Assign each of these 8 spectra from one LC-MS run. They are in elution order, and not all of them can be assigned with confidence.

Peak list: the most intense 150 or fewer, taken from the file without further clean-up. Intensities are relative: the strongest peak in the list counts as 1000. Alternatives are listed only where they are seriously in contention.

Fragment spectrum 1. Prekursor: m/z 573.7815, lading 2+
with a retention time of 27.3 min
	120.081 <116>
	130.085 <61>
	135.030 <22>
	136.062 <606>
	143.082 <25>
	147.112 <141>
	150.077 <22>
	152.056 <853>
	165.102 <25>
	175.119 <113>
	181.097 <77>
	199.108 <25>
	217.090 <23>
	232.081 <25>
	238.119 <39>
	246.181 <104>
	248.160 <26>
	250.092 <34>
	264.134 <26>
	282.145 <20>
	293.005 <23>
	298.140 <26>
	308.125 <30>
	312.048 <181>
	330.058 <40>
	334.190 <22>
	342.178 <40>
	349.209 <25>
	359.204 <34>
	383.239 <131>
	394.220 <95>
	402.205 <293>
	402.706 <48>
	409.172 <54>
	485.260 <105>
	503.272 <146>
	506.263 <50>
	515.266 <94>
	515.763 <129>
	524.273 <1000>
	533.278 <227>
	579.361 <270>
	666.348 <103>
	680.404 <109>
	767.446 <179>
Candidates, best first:
1) T(+79.97)PTSTPVHVK, 0.95
Formula: C47H80N13O18P
Cleavages seen: 6 of 9
Identified fragments: 130.085: y1-NH3 | 147.112: y1 | 181.097: b2-H3PO4 | 246.181: y2 | 282.145: b3-H3PO4 | 383.239: y3 | 402.205: b8-H3PO4^2+ | 402.706: b8-H3PO4^2+ M+1 | 579.361: y5 | 666.348: b7-H3PO4 | 680.404: y6 | 767.446: y7

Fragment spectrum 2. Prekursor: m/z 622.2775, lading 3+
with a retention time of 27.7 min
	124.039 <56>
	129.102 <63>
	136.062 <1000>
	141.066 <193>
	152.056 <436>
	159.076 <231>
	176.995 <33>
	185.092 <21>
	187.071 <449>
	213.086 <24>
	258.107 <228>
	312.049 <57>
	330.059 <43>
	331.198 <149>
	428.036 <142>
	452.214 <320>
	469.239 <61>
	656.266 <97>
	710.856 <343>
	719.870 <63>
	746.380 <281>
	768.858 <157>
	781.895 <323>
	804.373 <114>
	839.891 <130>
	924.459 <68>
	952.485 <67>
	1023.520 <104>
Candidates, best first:
1) GEAASAQPLGQGPSSGQS(+79.97)R, 0.20
2) GEAASAQPLGQGPS(+79.97)SGQSR, 0.15
3) GEAASAQPLGQGPSS(+79.97)GQSR, 0.15
4) ADAEENLEDAM(+15.99)EEVRK, 0.10
5) something unlisted, 0.40
Identified fragments under the best match: 159.076: a2 | 187.071: b2 | 258.107: b3 | 719.870: y15-H3PO4^2+ | 768.858: y15^2+ | 804.373: y16^2+ | 839.891: y17^2+

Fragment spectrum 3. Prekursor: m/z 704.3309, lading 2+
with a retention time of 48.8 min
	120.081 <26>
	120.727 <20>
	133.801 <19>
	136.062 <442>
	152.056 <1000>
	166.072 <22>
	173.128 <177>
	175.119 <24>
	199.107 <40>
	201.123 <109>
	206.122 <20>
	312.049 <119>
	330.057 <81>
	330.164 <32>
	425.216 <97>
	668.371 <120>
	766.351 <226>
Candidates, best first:
1) SLENPTPPFT(+79.97)PK, 0.90
Formula: C61H95N14O22P
Cleavages seen: 3 of 11
Identified fragments: 120.081: immonium F | 173.128: a2 | 201.123: b2 | 330.164: b3 | 668.371: y6-H3PO4 | 766.351: y6

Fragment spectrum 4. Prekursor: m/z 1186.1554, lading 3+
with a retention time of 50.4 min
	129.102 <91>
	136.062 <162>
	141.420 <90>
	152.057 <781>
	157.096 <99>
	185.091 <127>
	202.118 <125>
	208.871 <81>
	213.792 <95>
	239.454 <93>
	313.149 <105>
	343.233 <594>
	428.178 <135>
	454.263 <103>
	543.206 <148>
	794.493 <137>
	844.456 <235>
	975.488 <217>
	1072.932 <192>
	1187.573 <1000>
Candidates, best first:
1) GAPSQDDESGGIEDSPDRGAC(+57.02)ST(+79.97)PDMPQFEPVK, 0.25
2) GAPSQDDESGGIEDS(+79.97)PDRGAC(+57.02)STPDMPQFEPVK, 0.15
3) GAPSQDDESGGIEDSPDRGAC(+57.02)S(+79.97)TPDMPQFEPVK, 0.10
4) something unlisted, 0.50
Identified fragments under the best match: 129.102: y1-H2O | 313.149: b4 | 343.233: y3 | 428.178: int PSQD | 454.263: y4-H2O | 543.206: int PSQDD | 844.456: y7 | 975.488: y8

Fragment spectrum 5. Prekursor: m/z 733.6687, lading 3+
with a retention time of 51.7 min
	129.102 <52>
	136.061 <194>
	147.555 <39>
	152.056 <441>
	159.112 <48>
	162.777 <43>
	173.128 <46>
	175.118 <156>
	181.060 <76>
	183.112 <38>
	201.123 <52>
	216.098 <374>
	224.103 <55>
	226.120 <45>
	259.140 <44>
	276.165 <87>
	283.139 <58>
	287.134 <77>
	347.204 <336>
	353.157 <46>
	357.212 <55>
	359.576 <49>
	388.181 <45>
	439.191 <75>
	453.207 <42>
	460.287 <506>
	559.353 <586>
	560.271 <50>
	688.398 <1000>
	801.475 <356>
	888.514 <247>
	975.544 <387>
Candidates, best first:
1) SQATS(+79.97)PGQTNGDSSLEVLATR, 0.80
2) SQATSPGQT(+79.97)NGDSSLEVLATR, 0.20
Identified fragments under the best match: 173.128: int SL-CO | 175.118: y1 | 183.112: int SL-H2O | 201.123: int SL | 216.098: b2 | 259.140: a3 | 276.165: y2 | 283.139: int PGQ | 287.134: b3 | 347.204: y3 | 388.181: b4 | 460.287: y4 | 559.353: y5 | 688.398: y6 | 801.475: y7 | 888.514: y8 | 975.544: y9

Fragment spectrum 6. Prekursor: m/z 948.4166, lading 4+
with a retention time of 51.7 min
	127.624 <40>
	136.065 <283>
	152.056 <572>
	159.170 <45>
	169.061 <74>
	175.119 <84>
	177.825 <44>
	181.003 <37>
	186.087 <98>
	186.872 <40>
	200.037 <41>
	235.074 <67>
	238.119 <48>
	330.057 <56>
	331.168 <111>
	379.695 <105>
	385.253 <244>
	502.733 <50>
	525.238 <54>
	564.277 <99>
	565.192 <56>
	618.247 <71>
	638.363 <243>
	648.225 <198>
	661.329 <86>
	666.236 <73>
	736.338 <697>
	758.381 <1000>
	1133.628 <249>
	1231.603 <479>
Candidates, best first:
1) GQPGNAYDGAGQPSAAYLSM(+15.99)SQGAVANANST(+79.97)PPPYER, 0.30
2) GQPGNAYDGAGQPSAAYLSM(+15.99)SQGAVANANS(+79.97)TPPPYER, 0.10
3) GQPGNAYDGAGQPSAAY(+79.97)LSM(+15.99)SQGAVANANSTPPPYER, 0.05
4) GQPGNAY(+79.97)DGAGQPSAAYLSM(+15.99)SQGAVANANSTPPPYER, 0.05
5) something unlisted, 0.50
Identified fragments under the best match: 169.061: b2-NH3 | 175.119: y1 | 186.087: b2 | 331.168: y5^2+ | 379.695: y6^2+ | 525.238: b6 | 564.277: y4 | 618.247: int PGNAYD | 661.329: y5 | 758.381: y6

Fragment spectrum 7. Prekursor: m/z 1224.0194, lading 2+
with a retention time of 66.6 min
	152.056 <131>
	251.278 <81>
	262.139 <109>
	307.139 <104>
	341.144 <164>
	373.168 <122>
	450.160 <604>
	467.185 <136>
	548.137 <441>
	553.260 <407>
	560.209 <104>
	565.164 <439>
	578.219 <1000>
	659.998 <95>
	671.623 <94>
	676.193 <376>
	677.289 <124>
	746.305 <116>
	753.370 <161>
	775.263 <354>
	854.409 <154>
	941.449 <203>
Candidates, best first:
1) (-17.03)-QGS(+79.97)PDQVSPVSEMTSTSLYQDK, 0.90
Formula: C99H156N25O43PS
Cleavages seen: 8 of 21
Identified fragments: 262.139: y2 | 341.144: int PDQ | 373.168: y3-NH3 | 450.160: b5-H3PO4 | 548.137: b5 | 553.260: y4 | 578.219: b6-H3PO4 | 676.193: b6 | 677.289: b7-H3PO4 | 753.370: y6 | 775.263: b7 | 854.409: y7 | 941.449: y8

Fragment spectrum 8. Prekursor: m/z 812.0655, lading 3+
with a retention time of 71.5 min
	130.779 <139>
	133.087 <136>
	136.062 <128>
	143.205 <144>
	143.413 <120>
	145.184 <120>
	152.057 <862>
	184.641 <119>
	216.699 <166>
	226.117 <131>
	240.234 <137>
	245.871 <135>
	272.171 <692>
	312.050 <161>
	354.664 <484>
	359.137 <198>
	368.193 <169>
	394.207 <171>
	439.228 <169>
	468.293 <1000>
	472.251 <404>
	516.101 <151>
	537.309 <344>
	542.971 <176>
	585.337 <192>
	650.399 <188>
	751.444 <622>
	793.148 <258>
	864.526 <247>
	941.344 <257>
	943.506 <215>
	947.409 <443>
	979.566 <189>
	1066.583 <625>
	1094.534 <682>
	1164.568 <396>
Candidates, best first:
1) GPAAAAAGYGC(+57.02)PLLSDLTLS(+79.97)PVPR, 0.99
Formula: C104H169N28O35PS
Cleavages seen: 7 of 23
Identified fragments: 226.117: b3 | 272.171: y2 | 368.193: b5 | 439.228: b6 | 468.293: y4 | 537.309: y5-H3PO4 | 650.399: y6-H3PO4 | 751.444: y7-H3PO4 | 864.526: y8-H3PO4 | 947.409: b11 | 979.566: y9-H3PO4 | 1066.583: y10-H3PO4 | 1164.568: y10

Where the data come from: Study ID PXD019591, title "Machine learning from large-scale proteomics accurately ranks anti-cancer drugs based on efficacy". Biological source: Homo sapiens. Peptides were produced with trypsin as the protease. Spectrometer: Q Exactive Plus.